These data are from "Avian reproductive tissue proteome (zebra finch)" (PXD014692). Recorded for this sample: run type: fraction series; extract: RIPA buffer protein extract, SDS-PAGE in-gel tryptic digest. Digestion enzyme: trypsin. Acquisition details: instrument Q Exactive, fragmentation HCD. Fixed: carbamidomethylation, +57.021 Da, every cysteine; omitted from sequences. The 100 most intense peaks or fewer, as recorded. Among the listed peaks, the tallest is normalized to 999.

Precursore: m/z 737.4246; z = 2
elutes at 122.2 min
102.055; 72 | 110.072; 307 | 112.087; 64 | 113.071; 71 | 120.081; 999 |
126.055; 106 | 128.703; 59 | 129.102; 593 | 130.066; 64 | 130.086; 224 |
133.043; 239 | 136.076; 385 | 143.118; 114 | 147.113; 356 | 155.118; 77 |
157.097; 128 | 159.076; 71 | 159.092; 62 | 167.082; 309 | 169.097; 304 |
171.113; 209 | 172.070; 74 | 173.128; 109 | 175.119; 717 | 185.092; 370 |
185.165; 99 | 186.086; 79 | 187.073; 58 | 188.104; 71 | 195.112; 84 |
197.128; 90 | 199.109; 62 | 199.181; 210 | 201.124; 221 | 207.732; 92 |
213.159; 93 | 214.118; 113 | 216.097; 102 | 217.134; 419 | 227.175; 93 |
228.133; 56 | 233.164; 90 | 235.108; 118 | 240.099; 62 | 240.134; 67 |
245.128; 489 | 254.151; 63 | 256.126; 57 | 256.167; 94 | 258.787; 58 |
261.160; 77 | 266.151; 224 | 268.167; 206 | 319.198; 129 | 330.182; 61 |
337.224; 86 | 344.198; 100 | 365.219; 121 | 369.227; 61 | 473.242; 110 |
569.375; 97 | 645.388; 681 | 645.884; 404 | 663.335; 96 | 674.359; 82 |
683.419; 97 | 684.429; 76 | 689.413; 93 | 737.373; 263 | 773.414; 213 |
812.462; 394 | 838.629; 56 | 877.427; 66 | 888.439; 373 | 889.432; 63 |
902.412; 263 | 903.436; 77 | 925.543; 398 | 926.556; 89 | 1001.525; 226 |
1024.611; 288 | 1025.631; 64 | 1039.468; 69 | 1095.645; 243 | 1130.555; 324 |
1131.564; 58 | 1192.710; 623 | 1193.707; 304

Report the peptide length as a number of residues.
A total of 14 residues.

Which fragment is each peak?
102.055,immonium E
112.087,immonium R-NH3
157.097,a2
167.082,b2-H2O
175.119,y1
185.092,b2
254.151,a3
266.151,PPA internal
268.167,PAV internal
365.219,PPAV internal
569.375,y5
645.388,y12(2+)
645.884,y12(2+) M+1
683.419,y6
773.414,b8-H2O
812.462,y7
888.439,b9-NH3
925.543,y8
1024.611,y9
1095.645,y10
1192.710,y11
1193.707,y11 M+1

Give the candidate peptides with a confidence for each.
PSPPAVIENPALIR
Certainty: 99%